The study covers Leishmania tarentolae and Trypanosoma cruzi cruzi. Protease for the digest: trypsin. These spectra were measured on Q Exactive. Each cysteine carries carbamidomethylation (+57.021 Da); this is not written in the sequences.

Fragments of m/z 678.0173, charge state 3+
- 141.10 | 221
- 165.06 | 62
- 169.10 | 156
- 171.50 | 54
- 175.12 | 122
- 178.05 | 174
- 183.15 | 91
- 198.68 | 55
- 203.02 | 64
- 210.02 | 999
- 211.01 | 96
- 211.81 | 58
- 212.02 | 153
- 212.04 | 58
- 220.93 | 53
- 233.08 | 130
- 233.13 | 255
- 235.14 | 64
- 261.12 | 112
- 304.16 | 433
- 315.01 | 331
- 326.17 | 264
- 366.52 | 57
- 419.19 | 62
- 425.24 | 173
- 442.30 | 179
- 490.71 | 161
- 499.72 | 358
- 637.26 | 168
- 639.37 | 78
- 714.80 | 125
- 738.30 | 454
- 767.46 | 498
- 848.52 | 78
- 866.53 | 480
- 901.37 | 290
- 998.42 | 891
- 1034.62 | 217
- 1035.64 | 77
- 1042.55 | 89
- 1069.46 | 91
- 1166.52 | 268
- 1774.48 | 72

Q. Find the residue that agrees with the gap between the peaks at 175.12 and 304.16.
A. That is a gap of 129.04, so it matches glutamate (E) (residue mass 129.04).

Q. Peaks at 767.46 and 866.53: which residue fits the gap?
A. The gap is 99.07, which matches valine (V), residue mass 99.07.

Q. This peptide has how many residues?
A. The peptide has 18 residues.

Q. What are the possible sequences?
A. KVTLPLDVPAPYTSMDER
P(correct): 99%

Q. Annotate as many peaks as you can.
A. y1 175.12; y2 304.16; y3 419.19; y5 637.26; y6 738.30; y7 901.37; y8 998.42; y8++ 499.72; y9 1069.46; y10 1166.52; b4 442.30; b7 767.46; b8 866.53; b10 1034.62; y8-H2O++ 490.71; b8-H2O 848.52; internal PA-CO 141.10; internal PA 169.10; internal PY-CO 233.13; internal PY 261.12; internal PLD 326.17; internal PLDV 425.24

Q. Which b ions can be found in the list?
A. b4, b7, b8 and b10.

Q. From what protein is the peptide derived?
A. Uncharacterized protein (C3747_22g313, A0A2V2X822, Trypanosoma cruzi), residues 221 to 238.